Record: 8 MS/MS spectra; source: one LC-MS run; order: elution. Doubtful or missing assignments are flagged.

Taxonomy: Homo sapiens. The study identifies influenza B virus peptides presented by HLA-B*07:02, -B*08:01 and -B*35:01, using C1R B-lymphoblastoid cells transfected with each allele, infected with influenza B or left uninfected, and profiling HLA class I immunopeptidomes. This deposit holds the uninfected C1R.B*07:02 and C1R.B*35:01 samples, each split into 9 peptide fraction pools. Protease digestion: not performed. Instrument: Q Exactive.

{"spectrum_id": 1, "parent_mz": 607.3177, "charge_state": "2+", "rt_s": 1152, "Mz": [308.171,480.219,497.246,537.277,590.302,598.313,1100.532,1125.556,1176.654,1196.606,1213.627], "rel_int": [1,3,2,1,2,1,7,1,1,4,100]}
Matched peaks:
- 308.171: b3-NH3
- 598.313: precursor-H2O²⁺
- 1125.556: y9-NH3
- 1213.627: precursor
Shortlist:
  APREEQQRSL (prob. 60%)
  other (prob. 40%)

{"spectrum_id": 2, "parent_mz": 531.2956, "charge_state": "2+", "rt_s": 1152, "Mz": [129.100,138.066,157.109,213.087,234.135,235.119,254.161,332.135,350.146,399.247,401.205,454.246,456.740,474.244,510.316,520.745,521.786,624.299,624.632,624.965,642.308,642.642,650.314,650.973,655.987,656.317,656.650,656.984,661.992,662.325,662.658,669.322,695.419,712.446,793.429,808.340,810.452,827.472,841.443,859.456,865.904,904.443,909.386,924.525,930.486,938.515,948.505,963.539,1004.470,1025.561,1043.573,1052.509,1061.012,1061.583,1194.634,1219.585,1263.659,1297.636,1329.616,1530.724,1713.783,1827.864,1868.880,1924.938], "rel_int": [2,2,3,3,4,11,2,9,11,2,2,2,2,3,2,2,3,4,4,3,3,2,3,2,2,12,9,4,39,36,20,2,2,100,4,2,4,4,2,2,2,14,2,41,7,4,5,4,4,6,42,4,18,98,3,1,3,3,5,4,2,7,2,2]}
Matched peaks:
- 235.119: b2
- 332.135: b3-H2O
- 350.146: b3
- 456.740: b8-H2O²⁺
- 510.316: internal PRQK
- 695.419: y6-NH3
- 712.446: y6
- 810.452: y7-NH3
- 827.472: y7
- 841.443: b7-H2O
- 859.456: b7
- 924.525: y8
- 930.486: b8
- 1061.583: precursor
Shortlist:
  HPDPRQKAL (prob. 99%)
Chemical formula: C46H76N16O13
Intensity explained: 48%
Backbone bonds with an ion: 5 of 8
Organism: Homo sapiens
Residues the ladder does not order: P4-K7

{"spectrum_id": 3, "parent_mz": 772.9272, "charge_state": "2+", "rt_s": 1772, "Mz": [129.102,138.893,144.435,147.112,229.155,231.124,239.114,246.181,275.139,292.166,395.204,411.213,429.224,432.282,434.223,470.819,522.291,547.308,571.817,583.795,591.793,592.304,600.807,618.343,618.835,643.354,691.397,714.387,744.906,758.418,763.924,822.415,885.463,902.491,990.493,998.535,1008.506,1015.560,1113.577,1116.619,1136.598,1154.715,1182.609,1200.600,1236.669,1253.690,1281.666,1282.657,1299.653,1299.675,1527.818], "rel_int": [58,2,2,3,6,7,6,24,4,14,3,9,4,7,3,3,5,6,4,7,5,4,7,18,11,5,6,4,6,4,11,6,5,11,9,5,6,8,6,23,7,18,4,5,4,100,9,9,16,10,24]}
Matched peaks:
- 229.155: y2-NH3
- 239.114: internal HT
- 246.181: y2
- 275.139: b2-NH3
- 292.166: b2
- 411.213: b3-H2O
- 429.224: b3
- 432.282: y4
- 434.223: b7-H2O²⁺
- 547.308: y5
- 591.793: b10-H2O²⁺
- 600.807: b10²⁺
- 618.343: y11-H2O²⁺
- 618.835: y11-NH3²⁺
- 643.354: b5
- 691.397: y12²⁺
- 714.387: b12²⁺
- 763.924: precursor-H2O²⁺
- 885.463: b7
- 902.491: y8
- 998.535: b8
- 1015.560: y9
- 1113.577: b9
- 1116.619: y10
- 1182.609: b10-H2O
- 1200.600: b10
- 1236.669: y11-NH3
- 1253.690: y11
- 1281.666: b11-H2O
- 1282.657: b11-NH3
- 1299.675: b11
Shortlist:
  YKHTLNQIDSVKV (prob. 99%)
Chemical formula: C69H113N19O21
Intensity explained: 64%
Backbone bonds with an ion: 11 of 12
Organism: Bos taurus
Residues the ladder does not order: N6-Q7

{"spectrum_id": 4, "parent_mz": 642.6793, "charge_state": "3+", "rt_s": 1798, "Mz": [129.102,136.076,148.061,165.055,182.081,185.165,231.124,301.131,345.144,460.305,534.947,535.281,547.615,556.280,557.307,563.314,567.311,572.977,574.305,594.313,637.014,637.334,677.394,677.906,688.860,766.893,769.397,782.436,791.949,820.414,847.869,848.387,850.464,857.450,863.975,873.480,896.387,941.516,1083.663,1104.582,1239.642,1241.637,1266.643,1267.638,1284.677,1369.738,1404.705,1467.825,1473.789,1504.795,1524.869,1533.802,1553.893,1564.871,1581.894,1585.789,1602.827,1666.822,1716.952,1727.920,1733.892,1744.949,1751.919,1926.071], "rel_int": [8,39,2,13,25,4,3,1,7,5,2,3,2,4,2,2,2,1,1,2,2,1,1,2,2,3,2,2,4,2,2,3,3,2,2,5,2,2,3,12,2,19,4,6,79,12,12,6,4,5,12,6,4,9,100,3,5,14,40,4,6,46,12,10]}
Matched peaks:
- 136.076: imm(Y)
- 182.081: y1
- 185.165: a2
- 301.131: internal HY
- 345.144: y2
- 460.305: b4-H2O
- 637.014: precursor-NH3³⁺
- 677.394: b11²⁺
- 782.436: b14-H2O²⁺
- 857.450: y14²⁺
- 863.975: b15-H2O²⁺
- 1267.638: y11-H2O
- 1467.825: b12
- 1524.869: b13
- 1553.893: a14
- 1564.871: b14-NH3
- 1581.894: b14
- 1585.789: y13
- 1716.952: a15
- 1727.920: b15-NH3
- 1744.949: b15
Shortlist:
  VIKHYKIRSLDNGGYY (prob. 90%)
Chemical formula: C89H136N24O24
Intensity explained: 53%
Backbone bonds with an ion: 7 of 15
Organism: Homo sapiens
Residues the ladder does not order: V1-I2, H4-D11

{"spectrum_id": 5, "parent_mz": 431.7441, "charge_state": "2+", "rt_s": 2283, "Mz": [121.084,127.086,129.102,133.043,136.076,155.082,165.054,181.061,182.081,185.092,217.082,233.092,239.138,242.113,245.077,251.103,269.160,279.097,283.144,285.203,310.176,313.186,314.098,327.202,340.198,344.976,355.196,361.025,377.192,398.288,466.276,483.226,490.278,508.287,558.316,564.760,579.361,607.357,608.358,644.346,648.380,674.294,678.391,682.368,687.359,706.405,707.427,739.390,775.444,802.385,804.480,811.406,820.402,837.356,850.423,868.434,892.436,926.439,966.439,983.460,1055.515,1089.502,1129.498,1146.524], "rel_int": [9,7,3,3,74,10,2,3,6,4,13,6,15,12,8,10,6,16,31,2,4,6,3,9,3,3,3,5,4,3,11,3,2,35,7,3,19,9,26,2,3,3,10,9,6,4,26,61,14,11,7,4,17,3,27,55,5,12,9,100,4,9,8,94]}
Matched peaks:
- 185.092: b2
- 242.113: b3
- 269.160: y2
- 327.202: a4
- 340.198: y3
- 355.196: b4
- 508.287: y5
- 678.391: y7
- 775.444: y8
Shortlist:
  SPGLPAAHL (prob. 90%)
Chemical formula: C39H63N11O11
Intensity explained: 11%
Backbone bonds with an ion: 6 of 8
Organism: Homo sapiens
Residues the ladder does not order: P5-A6, H8-L9

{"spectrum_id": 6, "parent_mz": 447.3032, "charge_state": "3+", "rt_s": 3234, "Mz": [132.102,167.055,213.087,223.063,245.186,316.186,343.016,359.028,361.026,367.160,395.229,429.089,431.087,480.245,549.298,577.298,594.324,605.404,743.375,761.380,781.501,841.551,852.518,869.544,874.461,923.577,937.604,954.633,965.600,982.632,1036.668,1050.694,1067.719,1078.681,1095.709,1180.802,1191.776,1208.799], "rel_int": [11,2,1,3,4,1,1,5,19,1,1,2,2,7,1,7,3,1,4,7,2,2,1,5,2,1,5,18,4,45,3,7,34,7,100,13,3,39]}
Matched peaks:
- 132.102: y1
- 245.186: y2
- 841.551: a7
- 852.518: b7-NH3
- 869.544: b7
- 954.633: a8
- 965.600: b8-NH3
- 982.632: b8
- 1067.719: a9
- 1078.681: b9-NH3
- 1095.709: b9
- 1180.802: a10
- 1191.776: b10-NH3
- 1208.799: b10
Shortlist:
  RPRKAFLLLLL (prob. 90%)
Chemical formula: C65H114N18O12
Intensity explained: 76%
Backbone bonds with an ion: 4 of 10
Organism: Homo sapiens
Residues the ladder does not order: R1-L7

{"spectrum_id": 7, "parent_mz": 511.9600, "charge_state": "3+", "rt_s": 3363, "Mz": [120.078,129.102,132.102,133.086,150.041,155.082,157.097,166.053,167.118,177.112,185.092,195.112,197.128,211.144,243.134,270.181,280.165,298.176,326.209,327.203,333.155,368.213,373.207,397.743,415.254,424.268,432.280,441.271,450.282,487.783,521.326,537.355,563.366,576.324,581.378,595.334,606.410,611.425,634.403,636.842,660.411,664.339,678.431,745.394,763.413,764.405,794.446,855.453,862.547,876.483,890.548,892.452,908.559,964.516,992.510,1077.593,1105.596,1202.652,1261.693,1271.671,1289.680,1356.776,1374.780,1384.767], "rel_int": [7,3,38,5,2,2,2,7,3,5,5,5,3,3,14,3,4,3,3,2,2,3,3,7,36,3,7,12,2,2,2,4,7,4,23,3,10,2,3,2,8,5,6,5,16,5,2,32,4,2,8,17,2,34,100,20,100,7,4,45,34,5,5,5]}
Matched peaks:
- 132.102: y1
- 157.097: internal PS-CO
- 185.092: internal PS
- 211.144: internal PL
- 298.176: b5²⁺
- 595.334: b5
- 855.453: b7
- 964.516: a8
- 992.510: b8
- 1105.596: b9
- 1202.652: b10
- 1261.693: a11
- 1271.671: b11-H2O
- 1289.680: b11
- 1384.767: b12-H2O
Shortlist:
  MPRPLPYHLPSIL (prob. 98%)
Chemical formula: C73H116N18O16S
Intensity explained: 57%
Backbone bonds with an ion: 7 of 12
Organism: Homo sapiens
Residues the ladder does not order: M1-L5, P6-Y7

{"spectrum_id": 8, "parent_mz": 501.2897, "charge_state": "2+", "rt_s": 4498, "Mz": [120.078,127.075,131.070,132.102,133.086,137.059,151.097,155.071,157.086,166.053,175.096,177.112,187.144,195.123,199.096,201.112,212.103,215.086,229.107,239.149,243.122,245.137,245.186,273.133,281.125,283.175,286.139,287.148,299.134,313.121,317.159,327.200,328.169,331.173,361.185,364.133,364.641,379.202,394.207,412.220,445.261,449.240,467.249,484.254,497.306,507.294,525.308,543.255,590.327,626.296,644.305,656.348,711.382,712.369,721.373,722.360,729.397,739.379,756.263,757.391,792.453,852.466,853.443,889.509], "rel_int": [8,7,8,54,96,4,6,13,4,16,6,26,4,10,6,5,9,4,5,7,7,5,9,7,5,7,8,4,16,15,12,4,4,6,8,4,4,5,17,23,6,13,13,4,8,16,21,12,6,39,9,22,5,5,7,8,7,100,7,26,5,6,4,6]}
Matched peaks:
- 132.102: y1
- 245.186: y2
- 281.125: internal PNS-H2O
- 299.134: internal PNS
- 394.207: b4-H2O
- 412.220: b4
- 497.306: a5
- 507.294: b5-H2O
- 525.308: b5
- 644.305: internal PNSIMT
- 656.348: b6
- 729.397: a7
- 739.379: b7-H2O
- 757.391: b7
- 852.466: b8-H2O
- 853.443: b8-NH3
Shortlist:
  IPNSIMTIL (prob. 99%)
Chemical formula: C45H80N10O13S
Intensity explained: 41%
Backbone bonds with an ion: 5 of 8
Organism: Homo sapiens
Residues the ladder does not order: I1-S4